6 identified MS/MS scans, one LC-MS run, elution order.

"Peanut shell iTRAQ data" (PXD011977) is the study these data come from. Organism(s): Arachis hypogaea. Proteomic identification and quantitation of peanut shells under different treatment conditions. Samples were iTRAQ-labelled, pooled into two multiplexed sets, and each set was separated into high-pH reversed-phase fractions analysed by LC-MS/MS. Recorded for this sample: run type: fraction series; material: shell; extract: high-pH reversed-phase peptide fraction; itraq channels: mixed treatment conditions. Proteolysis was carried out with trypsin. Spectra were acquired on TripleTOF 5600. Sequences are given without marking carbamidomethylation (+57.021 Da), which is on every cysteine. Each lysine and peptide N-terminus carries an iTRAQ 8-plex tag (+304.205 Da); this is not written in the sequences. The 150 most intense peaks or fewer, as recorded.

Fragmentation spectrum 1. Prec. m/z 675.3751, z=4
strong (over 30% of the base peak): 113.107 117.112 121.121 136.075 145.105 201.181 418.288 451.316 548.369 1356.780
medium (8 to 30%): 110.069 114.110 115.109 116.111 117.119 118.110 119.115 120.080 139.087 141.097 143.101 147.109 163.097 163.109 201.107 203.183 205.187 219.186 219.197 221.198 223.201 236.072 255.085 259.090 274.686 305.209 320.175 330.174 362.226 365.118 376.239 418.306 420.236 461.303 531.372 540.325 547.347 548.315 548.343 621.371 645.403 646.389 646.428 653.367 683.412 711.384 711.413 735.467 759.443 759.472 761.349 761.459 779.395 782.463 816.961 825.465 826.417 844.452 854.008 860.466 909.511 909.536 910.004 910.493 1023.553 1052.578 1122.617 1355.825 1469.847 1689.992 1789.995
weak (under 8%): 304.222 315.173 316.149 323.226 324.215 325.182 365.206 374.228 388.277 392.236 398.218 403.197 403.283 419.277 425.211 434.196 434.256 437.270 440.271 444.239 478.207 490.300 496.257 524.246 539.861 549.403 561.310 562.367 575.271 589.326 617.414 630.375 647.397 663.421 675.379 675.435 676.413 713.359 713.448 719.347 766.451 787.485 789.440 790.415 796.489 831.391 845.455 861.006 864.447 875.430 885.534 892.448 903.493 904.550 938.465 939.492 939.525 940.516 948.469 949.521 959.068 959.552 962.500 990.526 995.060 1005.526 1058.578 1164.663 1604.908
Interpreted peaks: 451.316: y1+ +K, 548.369: y2+ +P, 274.686: y2++, 782.463: y4+ +AY, 418.288: b1+ +L, 531.372: b2+ +I, 539.861: b4++ +DK, 1356.780: b6+ +YD, 1469.847: b7+ +L, 816.961: b8++ +Y, 1689.992: b9+ +G, 909.511: b10++ +Q, 826.417: internal-DKYD, 136.075: Y immonium, 305.209: whole tag, 113.107: reporter, 114.110: reporter, 115.109: reporter, 116.111: reporter, 117.112: reporter, 117.119: reporter, 118.110: reporter, 119.115: reporter, 121.121: reporter
Top candidate: LIDKYDLYGQVAYPK, probability 0.95
Modifications: only the fixed ones

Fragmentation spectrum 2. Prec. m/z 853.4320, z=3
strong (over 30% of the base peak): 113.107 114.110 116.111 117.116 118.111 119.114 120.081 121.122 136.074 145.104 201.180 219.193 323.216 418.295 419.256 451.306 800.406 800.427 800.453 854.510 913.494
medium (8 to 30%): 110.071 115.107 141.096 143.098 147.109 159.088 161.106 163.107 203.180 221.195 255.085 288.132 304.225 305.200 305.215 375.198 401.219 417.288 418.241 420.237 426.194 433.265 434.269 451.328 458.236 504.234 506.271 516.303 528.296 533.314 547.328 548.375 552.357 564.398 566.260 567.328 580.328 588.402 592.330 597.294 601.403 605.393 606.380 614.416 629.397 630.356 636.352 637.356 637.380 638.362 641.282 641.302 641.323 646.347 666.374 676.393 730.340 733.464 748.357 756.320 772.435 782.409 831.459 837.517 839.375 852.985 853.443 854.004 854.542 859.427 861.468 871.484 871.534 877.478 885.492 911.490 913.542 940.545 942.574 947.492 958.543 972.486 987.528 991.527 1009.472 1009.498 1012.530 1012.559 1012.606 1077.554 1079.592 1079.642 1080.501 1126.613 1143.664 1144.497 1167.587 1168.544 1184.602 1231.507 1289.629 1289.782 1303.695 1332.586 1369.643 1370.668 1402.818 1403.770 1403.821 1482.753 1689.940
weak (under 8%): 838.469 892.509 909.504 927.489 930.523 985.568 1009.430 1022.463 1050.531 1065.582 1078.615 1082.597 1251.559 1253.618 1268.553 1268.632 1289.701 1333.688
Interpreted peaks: 375.198: y3+ +EAR, 504.234: y4+ +E, 641.302: y5+ +H, 756.320: y6+ +D, 1144.497: y10+, 1231.507: y11+ +S, 1332.586: y12+ +T, 433.265: b1+ +Q, 580.328: b2+ +F, 637.356: b3+ +G, 800.427: b4+ +Y, 913.494: b5+ +I, 1012.559: b6+ +V, 1080.501: y10-CH4SO+, 782.409: b4-H2O+, 110.071: H immonium, 136.074: Y immonium, 113.107: reporter, 114.110: reporter, 115.107: reporter, 116.111: reporter, 117.116: reporter, 118.111: reporter, 119.114: reporter, 121.122: reporter, 638.362: b3+ iso1
Top candidate: QFGYIVLTTSAGIM[Oxidation]DHEEAR, probability 0.99
Modifications: oxidation on M14

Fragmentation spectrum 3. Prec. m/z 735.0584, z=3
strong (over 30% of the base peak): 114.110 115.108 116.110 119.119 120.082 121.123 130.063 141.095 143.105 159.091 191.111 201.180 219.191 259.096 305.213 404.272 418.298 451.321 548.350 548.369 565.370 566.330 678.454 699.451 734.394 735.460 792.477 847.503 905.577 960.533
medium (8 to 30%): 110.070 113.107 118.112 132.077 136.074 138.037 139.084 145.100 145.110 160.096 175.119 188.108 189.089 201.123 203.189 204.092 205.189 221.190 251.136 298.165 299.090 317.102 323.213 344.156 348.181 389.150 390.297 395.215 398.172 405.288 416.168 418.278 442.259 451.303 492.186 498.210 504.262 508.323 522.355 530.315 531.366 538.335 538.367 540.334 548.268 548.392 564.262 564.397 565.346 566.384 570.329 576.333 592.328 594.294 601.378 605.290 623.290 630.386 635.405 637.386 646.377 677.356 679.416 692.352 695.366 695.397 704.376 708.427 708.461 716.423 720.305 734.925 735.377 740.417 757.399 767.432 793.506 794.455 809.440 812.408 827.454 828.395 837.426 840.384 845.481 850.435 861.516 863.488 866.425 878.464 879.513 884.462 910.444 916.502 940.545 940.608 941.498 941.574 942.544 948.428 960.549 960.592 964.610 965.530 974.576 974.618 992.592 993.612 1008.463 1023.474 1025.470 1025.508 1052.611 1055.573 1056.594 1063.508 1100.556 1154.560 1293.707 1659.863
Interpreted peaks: 451.321: y1+ +K, 695.397: y3+ +ED, 809.440: y4+ +N, 1025.508: y6+ +DT, 418.298: b1+ +L, 565.370: b2+ +F, 678.454: b3+ +I, 905.577: b6+ +GGI, 992.592: b7+ +S, 1293.707: b9+ +WD, 1008.463: y6-NH3+, 504.262: y6-H2O++, 884.462: y13-H2O++, 974.618: b7-H2O+, 390.297: a1+, 389.150: internal-SWD, 159.091: W immonium, 305.213: whole tag, 113.107: reporter, 114.110: reporter, 115.108: reporter, 116.110: reporter, 118.112: reporter, 119.119: reporter, 121.123: reporter, 160.096: W immonium iso1
Top candidate: LFIGGISWDTNEDK, probability 0.99
Modifications: only the fixed ones

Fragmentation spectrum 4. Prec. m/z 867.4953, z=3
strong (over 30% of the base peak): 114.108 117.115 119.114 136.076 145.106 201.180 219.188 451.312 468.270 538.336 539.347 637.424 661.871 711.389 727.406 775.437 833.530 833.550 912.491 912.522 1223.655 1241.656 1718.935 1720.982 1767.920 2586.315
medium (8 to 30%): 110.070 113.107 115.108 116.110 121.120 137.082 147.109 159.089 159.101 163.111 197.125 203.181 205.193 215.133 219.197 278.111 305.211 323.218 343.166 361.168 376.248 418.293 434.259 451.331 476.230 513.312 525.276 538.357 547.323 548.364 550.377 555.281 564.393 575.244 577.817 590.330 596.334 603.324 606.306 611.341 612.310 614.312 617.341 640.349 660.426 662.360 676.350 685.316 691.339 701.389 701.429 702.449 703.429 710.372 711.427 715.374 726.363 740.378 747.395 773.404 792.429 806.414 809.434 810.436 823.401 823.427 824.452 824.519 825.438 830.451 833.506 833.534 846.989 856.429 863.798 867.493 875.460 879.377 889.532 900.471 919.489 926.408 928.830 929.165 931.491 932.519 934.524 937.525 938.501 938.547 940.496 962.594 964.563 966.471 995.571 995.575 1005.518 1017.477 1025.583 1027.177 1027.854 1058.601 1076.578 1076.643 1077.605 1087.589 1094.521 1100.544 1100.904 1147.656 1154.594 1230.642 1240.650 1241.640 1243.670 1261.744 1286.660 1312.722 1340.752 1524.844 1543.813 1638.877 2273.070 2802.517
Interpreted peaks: 451.312: y1+ +K, 550.377: y2+ +V, 637.424: y3+ +S, 833.534: y5+ +PV, 1147.656: y8+ +ANE, 434.259: b1+ +E, 660.426: b3+ +LL, 775.437: b4+ +D, 912.522: b5+ +H, 1025.583: b6+ +L, 577.817: b7++ +E, 1241.656: b8+ +S, 1340.752: b9+ +V, 727.406: b10++ +L, 1524.844: b11+ +A, 1638.877: b12+ +N, 1767.920: b13+ +E, 1058.601: y7-H2O+, 1223.655: b8-H2O+, 661.871: b9-H2O++, 875.460: b13-H2O++, 1312.722: a9+, 867.493: precursor+++, 110.070: H immonium, 305.211: whole tag, 113.107: reporter, 114.108: reporter, 115.108: reporter, 116.110: reporter, 117.115: reporter, 119.114: reporter, 121.120: reporter
Top candidate: ELLDHLESVLANEPVSVK, probability 0.98
Modifications: only the fixed ones

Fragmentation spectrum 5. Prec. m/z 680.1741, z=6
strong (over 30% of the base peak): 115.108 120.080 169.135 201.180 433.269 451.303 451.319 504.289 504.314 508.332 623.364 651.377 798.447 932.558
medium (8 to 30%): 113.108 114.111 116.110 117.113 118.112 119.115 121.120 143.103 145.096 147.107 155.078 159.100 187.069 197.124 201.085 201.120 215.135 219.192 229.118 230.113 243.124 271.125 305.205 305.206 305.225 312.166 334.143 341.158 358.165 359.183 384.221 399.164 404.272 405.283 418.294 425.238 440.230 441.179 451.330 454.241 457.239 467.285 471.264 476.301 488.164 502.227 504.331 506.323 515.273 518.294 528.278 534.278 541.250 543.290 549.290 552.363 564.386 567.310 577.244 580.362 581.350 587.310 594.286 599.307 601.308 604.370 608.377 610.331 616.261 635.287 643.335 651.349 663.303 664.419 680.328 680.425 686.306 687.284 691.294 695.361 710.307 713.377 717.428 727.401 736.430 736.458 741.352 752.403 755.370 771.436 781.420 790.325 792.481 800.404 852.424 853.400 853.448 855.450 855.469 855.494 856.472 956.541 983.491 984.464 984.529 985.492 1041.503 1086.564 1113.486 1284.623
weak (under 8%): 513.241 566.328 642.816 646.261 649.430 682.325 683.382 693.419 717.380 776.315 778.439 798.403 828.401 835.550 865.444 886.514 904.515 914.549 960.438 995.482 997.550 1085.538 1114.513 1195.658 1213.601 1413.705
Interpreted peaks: 451.319: y1+ +K, 508.332: y2+ +G, 623.364: y3+ +D, 736.458: y4+ +I, 932.558: y6+ +PV, 433.269: b1+ +Q, 504.314: b2+ +A, 651.377: b3+ +F, 798.447: b4+ +F, 855.469: b5+ +G, 984.529: b6+ +E, 1085.538: b7+ +T, 1213.601: b8+ +Q, 1413.705: b10+ +AE, 914.549: y6-H2O+, 781.420: b4-NH3+, 405.283: a1+, 334.143: internal-FGE, 425.238: internal-PVID, 113.108: reporter, 114.111: reporter, 115.108: reporter, 116.110: reporter, 117.113: reporter, 118.112: reporter, 119.115: reporter, 121.120: reporter, 856.472: b5+ iso1
Top candidate: QAFFGETQAEGGFDANVVATANILESATPVIDGK, probability 0.90
Modifications: only the fixed ones

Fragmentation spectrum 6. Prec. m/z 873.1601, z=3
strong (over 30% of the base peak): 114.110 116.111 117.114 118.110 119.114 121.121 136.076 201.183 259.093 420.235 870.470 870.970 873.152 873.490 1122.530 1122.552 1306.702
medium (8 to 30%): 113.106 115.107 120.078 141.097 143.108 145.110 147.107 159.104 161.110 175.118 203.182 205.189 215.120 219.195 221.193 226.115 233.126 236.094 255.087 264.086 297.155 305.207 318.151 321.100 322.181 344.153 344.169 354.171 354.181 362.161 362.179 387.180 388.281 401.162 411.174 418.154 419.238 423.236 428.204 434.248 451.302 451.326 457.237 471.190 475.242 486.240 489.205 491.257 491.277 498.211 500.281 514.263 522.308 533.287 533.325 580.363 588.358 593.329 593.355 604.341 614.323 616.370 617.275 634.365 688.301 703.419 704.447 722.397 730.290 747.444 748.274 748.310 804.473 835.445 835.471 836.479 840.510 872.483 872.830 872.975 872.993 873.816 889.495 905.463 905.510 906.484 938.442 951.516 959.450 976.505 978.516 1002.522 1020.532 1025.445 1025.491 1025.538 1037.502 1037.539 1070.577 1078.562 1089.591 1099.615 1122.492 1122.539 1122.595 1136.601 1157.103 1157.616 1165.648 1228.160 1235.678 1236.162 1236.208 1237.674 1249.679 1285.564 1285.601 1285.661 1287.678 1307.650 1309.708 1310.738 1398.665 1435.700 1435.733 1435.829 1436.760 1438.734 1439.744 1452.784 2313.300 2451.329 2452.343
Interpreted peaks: 451.326: y1+ +K, 580.363: y2+ +E, 840.510: y4+ +FI, 1070.577: y6+ +DD, 1099.615: y16++, 420.235: b1+ +D, 533.325: b2+ +I, 634.365: b3+ +T, 747.444: b4+ +L, 804.473: b5+ +G, 1165.648: b8+ +FVD, 889.495: b13++, 1435.829: y9-NH3+, 616.370: b3-H2O+, 113.106: reporter, 114.110: reporter, 115.107: reporter, 116.111: reporter, 117.114: reporter, 118.110: reporter, 119.114: reporter, 121.121: reporter
Top candidate: DITLGFVDLLRDDFIEK, probability 0.99
Modifications: only the fixed ones